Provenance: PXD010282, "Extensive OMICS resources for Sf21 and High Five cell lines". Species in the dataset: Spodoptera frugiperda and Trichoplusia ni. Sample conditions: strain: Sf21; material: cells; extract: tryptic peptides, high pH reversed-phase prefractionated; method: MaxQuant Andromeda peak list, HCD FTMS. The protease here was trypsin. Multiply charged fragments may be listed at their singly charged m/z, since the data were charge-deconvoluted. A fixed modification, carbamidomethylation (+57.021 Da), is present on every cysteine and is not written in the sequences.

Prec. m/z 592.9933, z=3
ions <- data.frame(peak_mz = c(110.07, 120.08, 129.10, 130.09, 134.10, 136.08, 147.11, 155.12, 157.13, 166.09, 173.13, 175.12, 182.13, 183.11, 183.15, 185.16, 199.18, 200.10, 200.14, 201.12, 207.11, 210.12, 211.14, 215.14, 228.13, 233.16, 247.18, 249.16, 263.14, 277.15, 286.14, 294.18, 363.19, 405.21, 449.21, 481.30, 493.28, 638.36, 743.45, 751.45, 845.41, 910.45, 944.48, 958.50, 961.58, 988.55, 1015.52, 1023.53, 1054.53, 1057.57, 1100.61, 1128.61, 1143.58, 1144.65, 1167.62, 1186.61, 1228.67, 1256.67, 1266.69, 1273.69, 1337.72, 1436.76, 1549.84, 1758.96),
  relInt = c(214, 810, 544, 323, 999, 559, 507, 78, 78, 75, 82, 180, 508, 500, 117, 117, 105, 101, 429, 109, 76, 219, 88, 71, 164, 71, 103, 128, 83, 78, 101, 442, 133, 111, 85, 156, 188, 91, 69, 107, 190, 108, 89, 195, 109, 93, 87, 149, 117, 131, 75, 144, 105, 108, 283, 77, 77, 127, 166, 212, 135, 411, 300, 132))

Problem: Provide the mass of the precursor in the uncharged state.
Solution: From (m/z − 1.00728) × 3 we get 1775.958 Da.

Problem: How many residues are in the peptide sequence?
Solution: Length: 15 residues.

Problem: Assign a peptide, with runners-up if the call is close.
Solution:
  QVLYERPGELVAQFK [99%]

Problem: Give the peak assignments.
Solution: immonium F at 120.08; immonium Y at 136.08; y1-H2O at 129.10; y1 at 147.11; y2 at 294.18; a2 at 200.14; y12 at 1436.76; y1-NH3 at 130.09; y13 at 1549.84; b10-H2O at 1167.62; b2-H2O at 210.12; y11 at 1273.69; y4 at 493.28; b11-H2O at 1266.69; b2 at 228.13; b12-H2O at 1337.72; y11-NH3 at 1256.67; b9-H2O at 1054.53; y3-NH3 at 405.21; y10 at 1144.65; internal AQ at 200.10; y9 at 988.55; y2-NH3 at 277.15